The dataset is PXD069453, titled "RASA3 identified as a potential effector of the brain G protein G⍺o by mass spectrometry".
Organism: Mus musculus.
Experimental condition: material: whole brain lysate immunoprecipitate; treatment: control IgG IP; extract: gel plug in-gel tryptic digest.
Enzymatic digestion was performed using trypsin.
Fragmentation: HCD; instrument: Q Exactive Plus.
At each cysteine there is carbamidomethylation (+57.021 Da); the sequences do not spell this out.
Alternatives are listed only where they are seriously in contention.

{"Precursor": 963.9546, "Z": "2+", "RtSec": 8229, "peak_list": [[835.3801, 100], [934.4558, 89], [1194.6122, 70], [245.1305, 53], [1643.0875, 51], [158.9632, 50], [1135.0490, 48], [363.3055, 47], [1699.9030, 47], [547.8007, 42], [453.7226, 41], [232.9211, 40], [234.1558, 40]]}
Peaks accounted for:
835.3801 → y7
934.4558 → y8
1194.6122 → y10
245.1305 → b2
Suggested sequence: LMMNNEFIVPMTEETK
Probability correct: 0.90
Alternative assignments: none found
Formula: C83H135N19O27S3; Monoisotopic mass: 1925.8937 Da; Precursor error: +0.5 ppm; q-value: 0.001; From protein: Ryanodine receptor 2 (Ryr2, E9Q401); Protein's organism: Mus musculus; Order not shown by the fragments: L1-M2, M3-E6, F7-I8, P10-K16